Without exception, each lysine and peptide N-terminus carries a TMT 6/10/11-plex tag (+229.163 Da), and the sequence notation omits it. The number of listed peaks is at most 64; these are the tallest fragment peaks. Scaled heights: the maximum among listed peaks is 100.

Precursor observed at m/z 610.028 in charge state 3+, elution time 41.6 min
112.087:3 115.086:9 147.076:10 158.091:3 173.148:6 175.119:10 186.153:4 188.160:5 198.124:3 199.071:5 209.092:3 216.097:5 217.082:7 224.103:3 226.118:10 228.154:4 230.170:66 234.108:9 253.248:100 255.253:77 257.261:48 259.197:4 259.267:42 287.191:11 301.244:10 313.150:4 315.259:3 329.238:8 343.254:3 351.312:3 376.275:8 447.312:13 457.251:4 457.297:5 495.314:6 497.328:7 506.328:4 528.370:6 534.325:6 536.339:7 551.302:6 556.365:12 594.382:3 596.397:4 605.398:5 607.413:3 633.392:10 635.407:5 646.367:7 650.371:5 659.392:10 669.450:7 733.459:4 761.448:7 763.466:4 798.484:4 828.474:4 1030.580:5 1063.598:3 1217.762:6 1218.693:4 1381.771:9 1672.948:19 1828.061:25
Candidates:
- VAGVLETNRPDAK (confidence 90%)
Theoretical neutral mass: 1827.0620 Da
Share of listed intensity explained: 27%
Protein match: 26S proteasome regulatory subunit RPN7 (KIW84_041995, A0A9D4XE58)
Measured neutral mass: 1827.062 Da
Residues the ladder does not order: A2-G3, T7-R9, P10-D11
Annotation: y1+ (376.275), y2+ (447.312), y4+ (659.392), y7+ (1030.580), b1+ (329.238), b3+ (457.297), b4+ (556.365), b5+ (669.450), b6+ (798.484), b11+ (1381.771), a1+ (301.244), a4+ (528.370), parent+ (1828.061), imm(R-NH3) (112.087), cleaved tag (230.170)

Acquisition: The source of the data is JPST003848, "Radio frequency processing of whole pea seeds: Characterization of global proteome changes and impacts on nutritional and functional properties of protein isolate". Organism of origin: Lathyrus oleraceus subsp. oleraceus. Sample conditions: material: seed protein isolate. The enzyme used for digestion was trypsin. Which instrument? Q Exactive.